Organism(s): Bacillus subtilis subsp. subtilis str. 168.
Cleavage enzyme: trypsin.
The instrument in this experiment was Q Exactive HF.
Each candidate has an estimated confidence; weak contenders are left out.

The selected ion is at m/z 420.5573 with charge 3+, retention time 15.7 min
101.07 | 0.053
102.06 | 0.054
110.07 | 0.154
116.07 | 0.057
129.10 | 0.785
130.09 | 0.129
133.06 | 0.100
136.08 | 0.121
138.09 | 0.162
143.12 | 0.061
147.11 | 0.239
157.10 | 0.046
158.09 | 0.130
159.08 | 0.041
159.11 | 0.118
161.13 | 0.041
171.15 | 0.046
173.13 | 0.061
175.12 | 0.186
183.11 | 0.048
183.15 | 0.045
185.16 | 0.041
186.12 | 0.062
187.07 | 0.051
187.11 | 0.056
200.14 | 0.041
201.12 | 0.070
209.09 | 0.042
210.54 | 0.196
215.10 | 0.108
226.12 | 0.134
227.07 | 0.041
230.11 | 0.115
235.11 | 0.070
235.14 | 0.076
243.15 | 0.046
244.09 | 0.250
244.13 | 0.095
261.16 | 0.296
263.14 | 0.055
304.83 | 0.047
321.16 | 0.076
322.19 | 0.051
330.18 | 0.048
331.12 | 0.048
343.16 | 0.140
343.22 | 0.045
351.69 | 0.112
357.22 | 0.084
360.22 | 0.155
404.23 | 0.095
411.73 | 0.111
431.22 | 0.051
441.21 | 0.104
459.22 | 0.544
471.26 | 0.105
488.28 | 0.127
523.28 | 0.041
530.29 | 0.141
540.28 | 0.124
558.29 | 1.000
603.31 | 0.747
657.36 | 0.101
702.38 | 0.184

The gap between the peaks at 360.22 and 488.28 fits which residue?
The observed gap, 128.06, agrees with the residue mass of glutamine (Q), 128.06.

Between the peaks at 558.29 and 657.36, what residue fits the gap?
The separation is 99.07, consistent with valine (V) at residue mass 99.07.

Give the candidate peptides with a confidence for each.
  KGSGEVVDQVNK, 0.99

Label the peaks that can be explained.
147.11 -> y1, 261.16 -> y2, 360.22 -> y3, 488.28 -> y4, 603.31 -> y5, 702.38 -> y6, 351.69 -> y6++, 186.12 -> b2, 330.18 -> b4, 459.22 -> b5, 230.11 -> b5++, 558.29 -> b6, 657.36 -> b7, 129.10 -> y1-H2O, 130.09 -> y1-NH3, 243.15 -> y2-H2O, 244.13 -> y2-NH3, 471.26 -> y4-NH3, 441.21 -> b5-H2O, 540.28 -> b6-H2O, 431.22 -> a5, 530.29 -> a6, 159.08 -> internal GE-CO, 187.07 -> internal GE, 187.11 -> internal VD-CO, 215.10 -> internal VD, 244.09 -> internal DQ, 331.12 -> internal GSGE, 343.16 -> internal VDQ, 101.07 -> imm(Q), 102.06 -> imm(E)

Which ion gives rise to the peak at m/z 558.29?
The annotation at m/z 558.29 is b6, which stands for the first 6 residues (KGSGEV), charge 1+.